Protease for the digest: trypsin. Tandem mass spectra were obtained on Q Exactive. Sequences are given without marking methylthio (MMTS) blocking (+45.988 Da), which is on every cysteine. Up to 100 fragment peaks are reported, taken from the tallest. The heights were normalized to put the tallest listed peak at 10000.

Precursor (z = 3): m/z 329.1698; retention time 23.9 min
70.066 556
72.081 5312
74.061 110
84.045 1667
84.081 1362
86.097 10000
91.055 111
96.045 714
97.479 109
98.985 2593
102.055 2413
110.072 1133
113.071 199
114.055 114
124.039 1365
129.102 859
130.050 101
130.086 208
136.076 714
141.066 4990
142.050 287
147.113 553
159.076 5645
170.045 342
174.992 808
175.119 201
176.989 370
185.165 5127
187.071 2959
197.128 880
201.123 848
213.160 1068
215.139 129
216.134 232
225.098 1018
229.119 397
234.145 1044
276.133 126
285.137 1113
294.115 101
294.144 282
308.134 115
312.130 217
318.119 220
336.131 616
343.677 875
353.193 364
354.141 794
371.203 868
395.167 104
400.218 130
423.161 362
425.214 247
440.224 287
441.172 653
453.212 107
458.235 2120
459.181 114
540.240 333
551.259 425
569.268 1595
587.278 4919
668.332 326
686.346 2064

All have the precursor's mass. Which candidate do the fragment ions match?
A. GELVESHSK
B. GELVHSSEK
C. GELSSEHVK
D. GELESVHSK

It's A: GELVESHSK.

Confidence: 99%
Peak assignments:
* 72.081 = immonium V
* 74.061 = y1^2+
* 84.045 = immonium E-H2O
* 84.081 = immonium K-NH3
* 86.097 = immonium L/I
* 102.055 = immonium E
* 110.072 = immonium H
* 129.102 = y1-H2O
* 130.086 = y1-NH3
* 147.113 = y1
* 159.076 = a2
* 185.165 = int LV-CO
* 187.071 = b2
* 201.123 = int VE-CO
* 213.160 = int LV
* 216.134 = y2-H2O
* 225.098 = int SH
* 229.119 = int VE
* 234.145 = y2
* 285.137 = y5-H2O^2+
* 294.144 = y5^2+
* 312.130 = int SHS
* 336.131 = int ESH-H2O
* 343.677 = y6^2+
* 353.193 = y3-H2O
* 354.141 = int ESH
* 371.203 = y3
* 400.218 = y7^2+
* 440.224 = y4-H2O
* 441.172 = int ESHS
* 453.212 = int VESH
* 458.235 = y4
* 569.268 = y5-H2O
* 587.278 = y5
* 668.332 = y6-H2O
* 686.346 = y6